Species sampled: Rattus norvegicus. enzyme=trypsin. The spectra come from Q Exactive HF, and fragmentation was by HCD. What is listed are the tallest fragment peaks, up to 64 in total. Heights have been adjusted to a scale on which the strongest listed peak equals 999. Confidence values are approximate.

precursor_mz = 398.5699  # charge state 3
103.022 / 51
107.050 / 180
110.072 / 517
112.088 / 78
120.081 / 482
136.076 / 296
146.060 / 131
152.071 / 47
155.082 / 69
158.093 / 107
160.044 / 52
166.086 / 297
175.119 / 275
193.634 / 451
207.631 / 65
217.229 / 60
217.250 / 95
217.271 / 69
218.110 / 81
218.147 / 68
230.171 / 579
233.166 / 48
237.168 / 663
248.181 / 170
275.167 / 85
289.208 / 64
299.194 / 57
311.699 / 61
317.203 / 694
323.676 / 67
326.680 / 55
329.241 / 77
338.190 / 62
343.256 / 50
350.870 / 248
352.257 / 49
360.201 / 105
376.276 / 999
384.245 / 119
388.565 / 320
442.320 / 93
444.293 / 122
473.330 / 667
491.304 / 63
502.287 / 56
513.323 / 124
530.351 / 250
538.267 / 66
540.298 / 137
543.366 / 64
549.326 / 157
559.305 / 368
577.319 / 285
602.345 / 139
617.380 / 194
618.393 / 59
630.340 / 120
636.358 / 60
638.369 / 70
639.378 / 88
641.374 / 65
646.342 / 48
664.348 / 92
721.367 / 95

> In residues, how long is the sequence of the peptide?
It contains 7 residues.

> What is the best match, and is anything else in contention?
1) [TMT6plex]-SPYSGPK[TMT6plex] (prob. 0.99)

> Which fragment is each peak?
y1 (376.276), y2 (473.330), y2++ (237.168), y3 (530.351), y4 (617.380), b1 (317.203), b3 (577.319), b4 (664.348), b5 (721.367), y3-NH3 (513.323), b3-H2O (559.305), b4-H2O (646.342), a1 (289.208), a3 (549.326), a4 (636.358), int(GP) (155.082), imm Y (136.076), cleaved tag (230.171)

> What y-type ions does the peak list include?
y1, y2, y3 and y4.

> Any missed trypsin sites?
Missed sites: 0.

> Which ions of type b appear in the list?
b1, b3, b4 and b5.

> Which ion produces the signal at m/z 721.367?
m/z 721.367 is assigned as b5, that is, the first 5 residues (SPYSG), charge 1+.